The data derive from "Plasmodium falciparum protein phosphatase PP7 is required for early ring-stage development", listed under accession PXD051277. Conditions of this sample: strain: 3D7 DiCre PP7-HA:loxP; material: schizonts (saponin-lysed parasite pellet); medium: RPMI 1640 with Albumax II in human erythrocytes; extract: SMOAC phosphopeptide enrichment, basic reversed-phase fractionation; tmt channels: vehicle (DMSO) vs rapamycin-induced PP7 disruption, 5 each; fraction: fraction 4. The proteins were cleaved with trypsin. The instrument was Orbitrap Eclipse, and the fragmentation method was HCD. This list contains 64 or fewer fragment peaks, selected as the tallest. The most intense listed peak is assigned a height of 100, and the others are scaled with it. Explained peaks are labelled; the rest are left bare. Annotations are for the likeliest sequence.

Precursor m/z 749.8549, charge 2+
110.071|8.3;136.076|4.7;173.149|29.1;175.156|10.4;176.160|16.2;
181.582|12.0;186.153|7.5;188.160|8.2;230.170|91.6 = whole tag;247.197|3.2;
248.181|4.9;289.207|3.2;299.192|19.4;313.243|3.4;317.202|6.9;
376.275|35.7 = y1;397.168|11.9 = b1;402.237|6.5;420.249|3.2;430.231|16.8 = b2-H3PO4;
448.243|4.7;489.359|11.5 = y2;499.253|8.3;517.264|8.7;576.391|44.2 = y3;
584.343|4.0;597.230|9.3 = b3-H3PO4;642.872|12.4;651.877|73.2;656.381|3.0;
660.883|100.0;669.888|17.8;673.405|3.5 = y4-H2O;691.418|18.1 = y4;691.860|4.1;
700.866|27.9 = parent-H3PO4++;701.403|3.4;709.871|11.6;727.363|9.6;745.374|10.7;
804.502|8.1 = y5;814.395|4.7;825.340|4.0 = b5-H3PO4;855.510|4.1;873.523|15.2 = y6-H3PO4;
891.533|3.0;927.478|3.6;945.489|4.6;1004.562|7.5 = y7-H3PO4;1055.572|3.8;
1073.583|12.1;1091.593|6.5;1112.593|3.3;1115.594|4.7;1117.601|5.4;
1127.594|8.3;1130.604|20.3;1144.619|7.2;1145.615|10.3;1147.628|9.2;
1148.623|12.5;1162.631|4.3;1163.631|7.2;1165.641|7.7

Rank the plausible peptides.
(tmt)-S(ph)MS(ph)IDSLK(tmt) [near certain]

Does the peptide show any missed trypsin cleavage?
No.

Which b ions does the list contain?
b1.

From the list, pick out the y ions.
y1, y2, y3, y4 and y5.

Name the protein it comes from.
CRAL/TRIO domain-containing protein, putative (PF3D7_0626400, C6KTA0), residues 388 to 395.